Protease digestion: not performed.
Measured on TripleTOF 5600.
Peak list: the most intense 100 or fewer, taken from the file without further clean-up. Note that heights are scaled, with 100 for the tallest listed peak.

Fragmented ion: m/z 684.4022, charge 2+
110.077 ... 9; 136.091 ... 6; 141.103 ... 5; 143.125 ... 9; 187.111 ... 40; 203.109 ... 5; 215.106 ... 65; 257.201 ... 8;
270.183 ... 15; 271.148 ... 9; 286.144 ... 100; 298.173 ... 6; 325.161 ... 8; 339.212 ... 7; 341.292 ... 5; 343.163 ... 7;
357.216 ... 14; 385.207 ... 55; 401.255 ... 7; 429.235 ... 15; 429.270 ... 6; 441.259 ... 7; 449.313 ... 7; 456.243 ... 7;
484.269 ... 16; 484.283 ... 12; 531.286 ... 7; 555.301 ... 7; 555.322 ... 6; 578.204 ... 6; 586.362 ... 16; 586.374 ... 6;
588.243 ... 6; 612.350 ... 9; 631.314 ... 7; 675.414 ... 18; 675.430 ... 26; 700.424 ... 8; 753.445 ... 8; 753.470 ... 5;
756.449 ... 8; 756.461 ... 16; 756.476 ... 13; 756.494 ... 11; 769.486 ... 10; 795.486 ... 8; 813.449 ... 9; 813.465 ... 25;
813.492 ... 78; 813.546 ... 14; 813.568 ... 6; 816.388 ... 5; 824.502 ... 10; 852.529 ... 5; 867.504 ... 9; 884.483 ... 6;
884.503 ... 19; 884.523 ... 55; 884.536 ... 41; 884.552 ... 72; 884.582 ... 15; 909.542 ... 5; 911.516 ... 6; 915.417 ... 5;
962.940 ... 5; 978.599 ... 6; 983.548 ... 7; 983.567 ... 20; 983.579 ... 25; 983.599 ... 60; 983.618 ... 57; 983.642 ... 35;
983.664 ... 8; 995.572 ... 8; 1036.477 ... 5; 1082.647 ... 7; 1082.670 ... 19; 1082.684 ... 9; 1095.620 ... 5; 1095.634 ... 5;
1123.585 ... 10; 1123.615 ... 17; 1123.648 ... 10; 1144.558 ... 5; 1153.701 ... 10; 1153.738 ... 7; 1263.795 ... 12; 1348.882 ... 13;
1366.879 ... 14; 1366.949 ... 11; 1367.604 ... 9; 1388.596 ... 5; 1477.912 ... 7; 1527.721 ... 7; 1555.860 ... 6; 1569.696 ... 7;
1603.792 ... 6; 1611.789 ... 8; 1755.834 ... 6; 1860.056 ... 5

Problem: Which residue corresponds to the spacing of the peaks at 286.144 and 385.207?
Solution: Here the gap is 99.063, a match for valine (V) with its residue mass of 99.068.

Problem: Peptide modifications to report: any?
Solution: Nope.

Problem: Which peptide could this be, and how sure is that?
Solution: DVAVVAGGLGRQLL (almost certain)

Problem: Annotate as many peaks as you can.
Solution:
y5 586.362
y7 756.476
y8 813.492
y9 884.536
y10 983.599
y11 1082.670
y12 1153.701
b2 215.106
b3 286.144
b4 385.207
b5 484.283
b6 555.322
b11 995.572
b12 1123.615
y9-NH3 867.504
a2 187.111
a4 357.216
a12 1095.634
p-H2O^2+ 675.414
internal-VAV 270.183

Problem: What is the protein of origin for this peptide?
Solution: V-type proton ATPase subunit S1 (ATP6AP1, Q15904), residues 232 to 245.

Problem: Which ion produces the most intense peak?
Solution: The ion observed at m/z 286.144 is b3. It represents the first 3 residues (DVA), charge 1+.

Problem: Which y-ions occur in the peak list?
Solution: y5, y7, y8, y9, y10, y11 and y12.

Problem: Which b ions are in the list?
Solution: b2, b3, b4, b5, b6, b11 and b12.